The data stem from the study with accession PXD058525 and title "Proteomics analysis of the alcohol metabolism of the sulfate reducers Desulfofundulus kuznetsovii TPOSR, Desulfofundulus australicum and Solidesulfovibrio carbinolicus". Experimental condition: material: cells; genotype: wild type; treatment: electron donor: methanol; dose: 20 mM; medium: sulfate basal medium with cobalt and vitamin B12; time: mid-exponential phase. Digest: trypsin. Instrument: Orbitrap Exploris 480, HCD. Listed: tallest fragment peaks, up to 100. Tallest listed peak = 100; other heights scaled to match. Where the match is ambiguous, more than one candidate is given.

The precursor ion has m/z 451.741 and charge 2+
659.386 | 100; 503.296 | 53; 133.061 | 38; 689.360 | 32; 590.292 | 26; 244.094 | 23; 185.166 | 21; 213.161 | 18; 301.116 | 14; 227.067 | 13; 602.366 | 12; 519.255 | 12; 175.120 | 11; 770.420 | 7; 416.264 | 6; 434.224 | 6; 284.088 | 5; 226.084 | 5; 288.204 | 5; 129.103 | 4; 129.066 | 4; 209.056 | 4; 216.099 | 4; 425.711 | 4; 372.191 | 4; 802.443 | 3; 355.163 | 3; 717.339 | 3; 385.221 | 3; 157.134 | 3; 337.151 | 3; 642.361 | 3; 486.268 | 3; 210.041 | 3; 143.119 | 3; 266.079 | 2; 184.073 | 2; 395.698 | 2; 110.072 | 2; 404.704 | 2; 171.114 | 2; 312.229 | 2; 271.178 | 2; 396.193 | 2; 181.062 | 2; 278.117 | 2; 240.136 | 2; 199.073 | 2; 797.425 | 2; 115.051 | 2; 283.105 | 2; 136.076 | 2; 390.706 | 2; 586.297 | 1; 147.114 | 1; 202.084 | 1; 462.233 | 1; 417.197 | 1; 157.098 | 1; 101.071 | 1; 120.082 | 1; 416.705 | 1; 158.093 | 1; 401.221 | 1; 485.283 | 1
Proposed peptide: DQGVSQLR, firm
Mods: none
Calculated monoisotopic mass: 901.4617 Da
Backbone bonds with an ion: 6 of 7
Protein match: Uncharacterized protein (C3Y92_20560, A0A4P6HQR3)
Location: 89-96
Neutral mass: 901.467 Da
Fragment assignments: Q immonium at 101.071; int. GV-CO at 129.103; int. GV at 157.098; y1-NH3 at 158.093; y1 at 175.120; a2 at 216.099; b2-H2O at 226.084; b2-NH3 at 227.067; b2 at 244.094; y2-NH3 at 271.178; b3-H2O at 283.105; b3-NH3 at 284.088; y2 at 288.204; b3 at 301.116; int. QGVS at 372.191; y7-H2O^2 at 385.221; y3 at 416.264; y4-H2O at 485.283; y4-NH3 at 486.268; y4 at 503.296; y5 at 602.366; y6-NH3 at 642.361; y6 at 659.386; y7-NH3 at 770.420
Another precursor seems to contribute: VLVAGTGER, charge 2, m/z 451.26; its peaks: b2 at 213.161; b3 at 312.229; y4 at 462.233; y5 at 519.255; y6 at 590.292; y7 at 689.360; y8 at 802.443